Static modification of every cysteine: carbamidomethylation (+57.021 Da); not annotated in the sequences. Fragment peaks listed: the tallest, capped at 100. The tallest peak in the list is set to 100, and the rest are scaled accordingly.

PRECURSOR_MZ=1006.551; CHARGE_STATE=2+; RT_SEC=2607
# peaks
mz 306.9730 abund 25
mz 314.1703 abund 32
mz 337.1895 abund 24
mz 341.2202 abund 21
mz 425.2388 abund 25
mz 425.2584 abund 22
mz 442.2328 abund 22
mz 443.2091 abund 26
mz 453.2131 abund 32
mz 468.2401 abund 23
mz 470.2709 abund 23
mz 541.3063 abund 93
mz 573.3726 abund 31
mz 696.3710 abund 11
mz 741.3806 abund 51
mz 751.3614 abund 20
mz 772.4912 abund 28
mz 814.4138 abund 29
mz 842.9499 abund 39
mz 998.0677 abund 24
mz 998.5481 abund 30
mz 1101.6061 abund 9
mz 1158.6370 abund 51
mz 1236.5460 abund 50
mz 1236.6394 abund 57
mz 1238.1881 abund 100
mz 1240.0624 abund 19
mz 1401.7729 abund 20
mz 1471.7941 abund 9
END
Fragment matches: internal AEL = 314.1703, b6 = 541.3063, b8 = 741.3806, y7 = 772.4912, y17++ = 842.9499, y10 = 1101.6061, y11 = 1158.6370, y14 = 1471.7941
Possible peptides:
1. VVEAAAAELGEEATVQALIK (90%)
PTMs: none | Molecular formula: C88H150N22O31 | Share of listed intensity explained: 33% | Stretches of unproven order: V1-E3, A7-E8, E11-A13, T14-K20

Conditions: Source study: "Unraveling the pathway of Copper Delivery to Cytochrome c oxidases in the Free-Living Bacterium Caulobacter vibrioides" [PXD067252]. Biological source: Caulobacter vibrioides NA1000. Sample details: strain: NA1000; material: whole cells. Cleaved with trypsin. The experiment used timsTOF Pro as its mass spectrometer.